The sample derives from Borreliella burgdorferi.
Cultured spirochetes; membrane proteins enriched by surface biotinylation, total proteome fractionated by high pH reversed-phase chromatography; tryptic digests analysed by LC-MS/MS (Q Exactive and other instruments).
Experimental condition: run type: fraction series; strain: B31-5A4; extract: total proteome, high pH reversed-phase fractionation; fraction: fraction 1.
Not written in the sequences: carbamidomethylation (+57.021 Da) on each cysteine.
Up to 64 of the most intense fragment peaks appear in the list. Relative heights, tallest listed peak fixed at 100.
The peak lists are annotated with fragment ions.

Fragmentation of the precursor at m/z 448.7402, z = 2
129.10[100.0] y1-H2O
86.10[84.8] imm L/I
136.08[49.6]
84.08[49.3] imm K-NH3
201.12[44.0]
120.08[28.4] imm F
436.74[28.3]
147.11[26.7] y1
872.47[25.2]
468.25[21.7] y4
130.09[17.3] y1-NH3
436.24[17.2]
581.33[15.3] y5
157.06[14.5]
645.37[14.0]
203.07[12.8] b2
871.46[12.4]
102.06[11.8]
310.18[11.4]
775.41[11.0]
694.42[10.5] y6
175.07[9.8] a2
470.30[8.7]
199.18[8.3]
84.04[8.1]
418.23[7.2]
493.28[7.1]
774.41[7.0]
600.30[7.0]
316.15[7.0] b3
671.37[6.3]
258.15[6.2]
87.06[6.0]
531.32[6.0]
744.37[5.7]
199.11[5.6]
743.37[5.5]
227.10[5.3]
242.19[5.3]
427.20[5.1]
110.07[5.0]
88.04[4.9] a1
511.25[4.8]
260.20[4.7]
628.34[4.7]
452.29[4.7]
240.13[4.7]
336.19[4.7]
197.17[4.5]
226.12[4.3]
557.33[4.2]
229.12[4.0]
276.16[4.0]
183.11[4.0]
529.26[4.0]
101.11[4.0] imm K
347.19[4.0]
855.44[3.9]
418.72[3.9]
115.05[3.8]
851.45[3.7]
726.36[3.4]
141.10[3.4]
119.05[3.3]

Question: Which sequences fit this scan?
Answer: N(+0.98)SIIFSSK (confidence 99%)

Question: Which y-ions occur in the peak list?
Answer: y1, y4, y5 and y6.

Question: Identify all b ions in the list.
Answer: b2 and b3.

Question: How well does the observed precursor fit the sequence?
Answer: Theoretical m/z = 448.7398, thus error = +0.8 ppm.